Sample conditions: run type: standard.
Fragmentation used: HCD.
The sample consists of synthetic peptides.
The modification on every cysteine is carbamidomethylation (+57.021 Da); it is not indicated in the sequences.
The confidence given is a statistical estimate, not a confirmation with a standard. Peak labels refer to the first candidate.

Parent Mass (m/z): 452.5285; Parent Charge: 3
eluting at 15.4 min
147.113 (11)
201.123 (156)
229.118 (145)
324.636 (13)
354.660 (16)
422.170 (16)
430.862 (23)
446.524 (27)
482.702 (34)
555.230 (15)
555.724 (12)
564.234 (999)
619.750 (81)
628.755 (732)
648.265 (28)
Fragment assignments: {"y1": 147.11, "y3": 422.17, "y5": 648.27, "y5 2+": 324.64, "y7 2+": 482.70, "y8 2+": 564.23, "y9 2+": 628.76, "b2": 229.12, "b5 2+": 354.66, "y8-H2O 2+": 555.23, "y8-NH3 2+": 555.72, "y9-H2O 2+": 619.75, "a2": 201.12, "precursor-H2O 3+": 446.52}
Call: VEYRCPECDK 99%
Elemental formula: C55H86N16O20S2
Monoisotopic mass: 1354.5646 Da
Mass error: -0.7 ppm
Backbone bonds with an ion: 6 of 9
Measured neutral mass: 1354.564 Da
Residues whose order the peaks leave open: R4-C5, P6-E7, C8-D9